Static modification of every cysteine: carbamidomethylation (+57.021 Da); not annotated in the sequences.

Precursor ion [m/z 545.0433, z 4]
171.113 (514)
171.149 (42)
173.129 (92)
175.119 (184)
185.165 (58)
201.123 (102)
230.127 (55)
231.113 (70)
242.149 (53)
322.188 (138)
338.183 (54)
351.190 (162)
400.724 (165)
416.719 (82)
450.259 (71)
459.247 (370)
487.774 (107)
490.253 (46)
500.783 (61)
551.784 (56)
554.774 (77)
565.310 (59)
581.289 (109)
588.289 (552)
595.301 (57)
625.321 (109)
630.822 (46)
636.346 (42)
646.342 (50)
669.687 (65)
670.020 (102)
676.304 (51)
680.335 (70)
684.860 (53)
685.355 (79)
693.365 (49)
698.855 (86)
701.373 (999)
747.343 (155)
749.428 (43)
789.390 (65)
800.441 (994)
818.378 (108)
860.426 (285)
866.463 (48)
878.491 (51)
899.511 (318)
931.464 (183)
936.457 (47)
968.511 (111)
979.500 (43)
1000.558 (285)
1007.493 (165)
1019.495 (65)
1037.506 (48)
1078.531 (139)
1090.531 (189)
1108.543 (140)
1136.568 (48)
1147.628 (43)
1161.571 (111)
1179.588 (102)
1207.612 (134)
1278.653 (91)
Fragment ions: y1 +R at 175.119, y2 +F at 322.188, y3 +H at 459.247, y3++ at 230.127, y4 +E at 588.289, y5 +L at 701.373, y5++ at 351.190, y6 +V at 800.441, y6++ at 400.724, y7 +V at 899.511, y7++ at 450.259, y8 +T at 1000.558, y8++ at 500.783, y9 +F at 1147.628, y14++ at 866.463, y16++ +GF at 968.511, y17+++ +A at 669.687, y18+++ +A at 693.365, b2 +VA at 171.113, b3 +A at 242.149, b12 at 1278.653, y9-H2O++ at 565.310, b12-H2O++ at 630.822, int. TV-CO at 173.129, int. TV at 201.123, y17+++ 13C at 670.020
Proposed peptide: VAAGFAREDLFTVVLEHFR
Confidence: very strong
Mods: none | Theoretical neutral mass: 2176.1429 Da | Precursor error: +0.5 ppm | Cleavages seen: 13 of 18 | From protein: Molybdopterin oxidoreductase (H16_A3292, Q0K6K5) | Protein's organism: Cupriavidus necator | Residues the ladder does not order: G4-F5, A6-L10

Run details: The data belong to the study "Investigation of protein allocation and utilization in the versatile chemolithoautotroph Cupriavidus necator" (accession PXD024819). Sampled organism(s): Cupriavidus necator H16. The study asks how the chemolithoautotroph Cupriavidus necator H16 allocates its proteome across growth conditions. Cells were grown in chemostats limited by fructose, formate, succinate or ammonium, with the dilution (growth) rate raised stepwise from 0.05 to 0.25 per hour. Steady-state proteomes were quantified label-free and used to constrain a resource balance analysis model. The sample: strain: H16 (DSM 428); genome: GCA_000009285.2; material: whole cells; setting: chemostat steady state; medium: minimal medium, ammonium limitation (fructose carbon source); dilution rate: 0.25 per hour. The enzyme used for digestion was trypsin. The measurements used Q Exactive HF as the mass spectrometer and HCD for fragmentation.